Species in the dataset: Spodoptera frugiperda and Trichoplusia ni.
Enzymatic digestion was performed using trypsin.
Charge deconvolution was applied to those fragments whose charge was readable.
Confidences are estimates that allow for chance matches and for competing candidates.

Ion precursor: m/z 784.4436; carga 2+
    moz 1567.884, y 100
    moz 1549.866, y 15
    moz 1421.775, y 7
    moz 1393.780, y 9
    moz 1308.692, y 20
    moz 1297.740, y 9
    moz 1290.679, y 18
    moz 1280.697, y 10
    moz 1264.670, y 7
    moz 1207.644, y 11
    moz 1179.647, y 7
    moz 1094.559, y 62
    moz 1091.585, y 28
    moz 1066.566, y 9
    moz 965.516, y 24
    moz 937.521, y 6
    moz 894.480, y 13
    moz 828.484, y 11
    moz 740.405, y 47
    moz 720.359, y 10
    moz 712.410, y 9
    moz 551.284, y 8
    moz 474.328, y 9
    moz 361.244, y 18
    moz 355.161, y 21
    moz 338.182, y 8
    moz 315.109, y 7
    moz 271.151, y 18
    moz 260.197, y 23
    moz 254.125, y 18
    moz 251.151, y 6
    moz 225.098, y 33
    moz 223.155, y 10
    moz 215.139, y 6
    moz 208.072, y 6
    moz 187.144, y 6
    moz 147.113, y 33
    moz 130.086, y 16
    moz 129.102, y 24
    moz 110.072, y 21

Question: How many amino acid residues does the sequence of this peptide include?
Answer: 15 residues.

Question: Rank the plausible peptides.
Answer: NRPITSAPGAELTLK, probability 0.99

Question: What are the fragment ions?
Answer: 147.113 (y1+), 260.197 (y2+), 361.244 (y3+), 474.328 (y4+), 828.484 (y8+), 1297.740 (y13+), 271.151 (b2+), 740.405 (b7+), 894.480 (b9+), 965.516 (b10+), 1094.559 (b11+), 1207.644 (b12+), 1308.692 (b13+), 1421.775 (b14+), 129.102 (y1-H2O+), 130.086 (y1-NH3+), 254.125 (b2-NH3+), 1290.679 (b13-H2O+), 712.410 (a7+), 937.521 (a10+), 1066.566 (a11+), 1179.647 (a12+), 1280.697 (a13+), 1393.780 (a14+), 1567.884 (prec+), 187.144 (int. IT-CO), 215.139 (int. IT), 355.161 (int. PGAE)

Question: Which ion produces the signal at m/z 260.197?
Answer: The peak at m/z 260.197 belongs to y2+, i.e. the last 2 residues (LK), charge 1+.